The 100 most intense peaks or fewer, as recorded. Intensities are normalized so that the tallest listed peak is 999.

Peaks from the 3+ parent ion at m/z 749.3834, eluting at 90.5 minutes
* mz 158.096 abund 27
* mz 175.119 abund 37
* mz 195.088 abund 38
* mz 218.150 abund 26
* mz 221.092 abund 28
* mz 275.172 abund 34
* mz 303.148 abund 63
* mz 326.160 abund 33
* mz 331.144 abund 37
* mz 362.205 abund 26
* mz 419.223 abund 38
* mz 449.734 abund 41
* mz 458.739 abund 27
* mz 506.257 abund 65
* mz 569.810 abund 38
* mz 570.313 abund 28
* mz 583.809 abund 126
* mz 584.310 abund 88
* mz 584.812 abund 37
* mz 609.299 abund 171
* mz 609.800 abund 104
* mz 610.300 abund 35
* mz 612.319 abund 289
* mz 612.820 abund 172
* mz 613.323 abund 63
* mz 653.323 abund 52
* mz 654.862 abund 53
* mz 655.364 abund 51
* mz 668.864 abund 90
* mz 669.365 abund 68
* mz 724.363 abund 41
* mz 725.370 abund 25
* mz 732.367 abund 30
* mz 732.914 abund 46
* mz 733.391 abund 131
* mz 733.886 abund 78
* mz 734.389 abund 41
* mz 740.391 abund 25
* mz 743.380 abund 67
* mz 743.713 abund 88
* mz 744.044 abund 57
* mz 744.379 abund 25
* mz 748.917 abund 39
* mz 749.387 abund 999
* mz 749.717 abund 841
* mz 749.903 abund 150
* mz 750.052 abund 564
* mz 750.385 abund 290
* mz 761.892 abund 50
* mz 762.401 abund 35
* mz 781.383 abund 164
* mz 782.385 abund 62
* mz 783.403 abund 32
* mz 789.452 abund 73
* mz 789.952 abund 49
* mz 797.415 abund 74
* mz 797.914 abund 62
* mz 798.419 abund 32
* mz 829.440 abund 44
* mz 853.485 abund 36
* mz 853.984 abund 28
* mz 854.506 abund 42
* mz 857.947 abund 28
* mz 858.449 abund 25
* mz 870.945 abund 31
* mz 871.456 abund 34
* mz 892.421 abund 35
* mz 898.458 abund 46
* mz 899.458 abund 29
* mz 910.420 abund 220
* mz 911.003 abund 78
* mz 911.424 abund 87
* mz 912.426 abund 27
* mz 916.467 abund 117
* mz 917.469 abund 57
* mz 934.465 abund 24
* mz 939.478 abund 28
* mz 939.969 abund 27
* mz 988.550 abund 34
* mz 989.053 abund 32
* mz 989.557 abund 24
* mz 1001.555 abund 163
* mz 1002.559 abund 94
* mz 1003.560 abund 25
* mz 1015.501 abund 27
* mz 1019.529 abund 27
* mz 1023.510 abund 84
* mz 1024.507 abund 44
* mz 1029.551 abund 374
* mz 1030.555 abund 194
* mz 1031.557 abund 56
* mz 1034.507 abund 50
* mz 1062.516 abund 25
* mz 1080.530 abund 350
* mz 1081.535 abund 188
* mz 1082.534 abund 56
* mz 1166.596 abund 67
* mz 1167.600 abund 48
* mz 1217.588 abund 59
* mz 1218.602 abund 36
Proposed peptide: [Delta:H(2)C(2)]-WRYPSLSLHGIEGAFSGSGAK, 45%; or other, 55%
Neutral mass: 2245.128 Da
Interpreted peaks: 195.088 = HG internal, 218.150 = y2, 275.172 = y3, 362.205 = y4, 419.223 = y5, 449.734 = b7-H2O 2+, 458.739 = b7 2+, 506.257 = y6, 583.809 = b9 2+, 584.310 = b9 2+ iso1, 584.812 = b9 2+ iso2, 609.299 = y13 2+, 609.800 = y13 2+ iso1, 610.300 = y13 2+ iso2, 612.319 = b10 2+, 612.820 = b10 2+ iso1, 613.323 = b10 2+ iso2, 653.323 = y7, 668.864 = b11 2+, 669.365 = b11 2+ iso1, 724.363 = y8, 725.370 = y8 iso1, 733.391 = b12 2+, 743.380 = precursor-H2O 3+, 743.713 = precursor-H2O 3+ iso1, 744.044 = precursor-H2O 3+ iso2, 744.379 = precursor-H2O 3+ iso3, 749.387 = precursor 3+, 749.717 = precursor 3+ iso1, 750.052 = precursor 3+ iso2, 750.385 = precursor 3+ iso3, 761.892 = b13 2+, 781.383 = y9, 782.385 = y9 iso1, 797.415 = b14 2+, 797.914 = b14 2+ iso1, 798.419 = b14 2+ iso2, 829.440 = b6, 857.947 = y18 2+, 858.449 = y18 2+ iso1, 870.945 = b15 2+, 892.421 = y10-H2O, 898.458 = b7-H2O, 899.458 = b7-H2O iso1, 910.420 = y10, 911.424 = y10 iso1, 912.426 = y10 iso2, 916.467 = b7, 917.469 = b7 iso1, 934.465 = b17-NH3 2+, 939.478 = y19 2+, 1001.555 = a8, 1002.559 = a8 iso1, 1003.560 = a8 iso2, 1023.510 = y11, 1024.507 = y11 iso1, 1029.551 = b8, 1030.555 = b8 iso1, 1031.557 = b8 iso2, 1062.516 = y12-H2O, 1080.530 = y12, 1081.535 = y12 iso1, 1082.534 = y12 iso2, 1166.596 = b9, 1167.600 = b9 iso1, 1217.588 = y13

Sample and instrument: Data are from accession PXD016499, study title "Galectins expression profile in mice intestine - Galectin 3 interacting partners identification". Species: Mus musculus. Conditions of this sample: strain: C57BL/6; material: jejunum enterocytes. enzyme=trypsin. These are HCD spectra.